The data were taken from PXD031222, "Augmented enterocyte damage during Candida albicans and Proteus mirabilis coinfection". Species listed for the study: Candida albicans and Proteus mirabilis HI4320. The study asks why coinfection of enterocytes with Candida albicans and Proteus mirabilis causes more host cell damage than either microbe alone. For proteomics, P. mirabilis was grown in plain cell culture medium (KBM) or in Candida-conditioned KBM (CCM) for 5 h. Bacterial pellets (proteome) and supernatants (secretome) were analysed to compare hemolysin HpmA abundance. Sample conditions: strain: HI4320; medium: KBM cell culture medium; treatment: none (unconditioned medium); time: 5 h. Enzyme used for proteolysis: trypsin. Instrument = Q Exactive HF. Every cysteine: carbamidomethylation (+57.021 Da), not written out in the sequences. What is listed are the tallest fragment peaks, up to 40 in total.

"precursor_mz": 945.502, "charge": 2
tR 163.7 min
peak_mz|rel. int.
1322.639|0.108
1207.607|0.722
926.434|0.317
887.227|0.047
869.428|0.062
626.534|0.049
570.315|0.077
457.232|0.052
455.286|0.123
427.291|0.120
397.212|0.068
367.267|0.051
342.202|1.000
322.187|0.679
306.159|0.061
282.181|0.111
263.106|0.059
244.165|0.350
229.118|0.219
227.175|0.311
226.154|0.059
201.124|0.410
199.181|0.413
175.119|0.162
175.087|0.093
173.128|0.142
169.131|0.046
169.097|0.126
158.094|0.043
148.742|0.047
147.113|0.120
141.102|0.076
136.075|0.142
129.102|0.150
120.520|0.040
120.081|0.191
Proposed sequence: LIDILDPALPYSAADFR - very strong
Modified residues: none; Chemical formula: C88H136N20O26; Explained intensity: 78%; Backbone bonds with an ion: 8 of 16; Observed mass: 1888.989 Da
Fragment annotation: 342.202 (b3), 1207.607 (y11), 322.187 (y2), 199.181 (a2), 201.124 (internal ID-CO), 926.434 (y8), 227.175 (b2), 229.118 (internal ID), 120.081 (F immonium), 175.119 (y1), 136.075 (Y immonium), 169.097 (internal PA), 455.286 (b4), 427.291 (a4), 282.181 (internal PAL), 1322.639 (y12), 141.102 (internal PA-CO), 457.232 (internal DILD), 158.094 (y1-NH3)